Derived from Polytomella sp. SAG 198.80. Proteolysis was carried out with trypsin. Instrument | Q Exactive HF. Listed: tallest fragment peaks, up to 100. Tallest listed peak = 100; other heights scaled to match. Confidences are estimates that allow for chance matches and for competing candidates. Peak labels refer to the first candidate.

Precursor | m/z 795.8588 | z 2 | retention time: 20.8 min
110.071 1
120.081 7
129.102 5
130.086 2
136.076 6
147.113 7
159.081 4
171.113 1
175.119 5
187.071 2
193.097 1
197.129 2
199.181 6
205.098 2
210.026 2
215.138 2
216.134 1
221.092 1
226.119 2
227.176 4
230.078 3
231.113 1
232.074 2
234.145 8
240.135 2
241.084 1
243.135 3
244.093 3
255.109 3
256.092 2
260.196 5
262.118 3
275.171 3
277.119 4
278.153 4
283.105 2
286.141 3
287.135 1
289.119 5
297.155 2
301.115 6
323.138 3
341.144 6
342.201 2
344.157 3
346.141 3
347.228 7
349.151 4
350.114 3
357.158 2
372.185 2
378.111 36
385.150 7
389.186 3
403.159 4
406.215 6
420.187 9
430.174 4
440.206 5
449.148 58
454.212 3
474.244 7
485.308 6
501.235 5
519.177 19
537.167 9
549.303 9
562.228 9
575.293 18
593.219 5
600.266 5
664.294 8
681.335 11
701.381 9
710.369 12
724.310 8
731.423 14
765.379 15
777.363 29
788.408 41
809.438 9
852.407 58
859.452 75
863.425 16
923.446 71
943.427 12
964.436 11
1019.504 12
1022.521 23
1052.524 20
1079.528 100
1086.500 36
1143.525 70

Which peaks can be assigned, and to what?
120.081 [immonium F]; 129.102 [y1-H2O]; 130.086 [y1-NH3]; 136.076 [immonium Y]; 147.113 [y1]; 187.071 [b2]; 230.078 [int DGG]; 244.093 [b3]; 260.196 [y2]; 262.118 [int GGF]; 283.105 [b4-H2O]; 301.115 [b4]; 430.174 [b5-H2O]; 485.308 [y5-CH4SO]; 549.303 [y5]; 701.381 [y7-CH4SO]; 765.379 [y7]; 788.408 [y8-CH4SO]; 852.407 [y8]; 859.452 [y9-CH4SO]; 923.446 [y9]; 1079.528 [y11-CH4SO]; 1086.500 [y10]; 1143.525 [y11]

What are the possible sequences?
ADGGFGYASTDM[Oxidation]AALK
Probability: 99%
Other candidates: none found